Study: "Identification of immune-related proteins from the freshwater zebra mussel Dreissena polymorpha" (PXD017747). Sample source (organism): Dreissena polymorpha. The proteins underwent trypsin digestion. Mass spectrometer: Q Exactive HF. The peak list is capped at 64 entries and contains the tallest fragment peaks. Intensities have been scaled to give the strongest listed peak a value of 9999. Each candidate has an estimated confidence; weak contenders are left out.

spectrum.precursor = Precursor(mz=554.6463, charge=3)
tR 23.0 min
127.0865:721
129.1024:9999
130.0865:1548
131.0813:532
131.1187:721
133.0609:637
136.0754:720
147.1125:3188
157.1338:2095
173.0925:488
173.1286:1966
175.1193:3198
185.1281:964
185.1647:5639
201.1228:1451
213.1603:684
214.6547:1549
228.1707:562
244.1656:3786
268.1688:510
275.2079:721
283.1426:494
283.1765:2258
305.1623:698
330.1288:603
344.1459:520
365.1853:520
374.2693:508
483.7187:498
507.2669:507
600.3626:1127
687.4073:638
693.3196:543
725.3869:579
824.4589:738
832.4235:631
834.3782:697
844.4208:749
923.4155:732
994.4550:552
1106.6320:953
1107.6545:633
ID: LVDDLPGKHSPEVKK
Reliability: 99%
Formula: C74H124N20O23 | Precursor mass error: +1.4 ppm | Share of listed intensity explained: 53% | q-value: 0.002 | Species: Dreissena polymorpha | Neutral mass: 1660.917 Da | Order not shown by the fragments: L1-V2, D3-L5, P6-K8, P11-E12
Marked peaks:
127.0865:721 "?"
129.1024:9999 "y1-H2O"
130.0865:1548 "y1-NH3"
131.0813:532 "?"
131.1187:721 "?"
133.0609:637 "?"
136.0754:720 "?"
147.1125:3188 "y1"
157.1338:2095 "?"
173.0925:488 "?"
173.1286:1966 "?"
175.1193:3198 "?"
185.1281:964 "?"
185.1647:5639 "a2"
201.1228:1451 "?"
213.1603:684 "b2"
214.6547:1549 "?"
228.1707:562 "?"
244.1656:3786 "?"
268.1688:510 "?"
275.2079:721 "y2"
283.1426:494 "?"
283.1765:2258 "int. PGK"
305.1623:698 "?"
330.1288:603 "int. VDD"
344.1459:520 "int. DDL"
365.1853:520 "?"
374.2693:508 "y3"
483.7187:498 "?"
507.2669:507 "int. PGKHS"
600.3626:1127 "y5"
687.4073:638 "y6"
693.3196:543 "?"
725.3869:579 "y13^2+"
824.4589:738 "y7"
832.4235:631 "?"
834.3782:697 "?"
844.4208:749 "?"
923.4155:732 "?"
994.4550:552 "?"
1106.6320:953 "y10"
1107.6545:633 "?"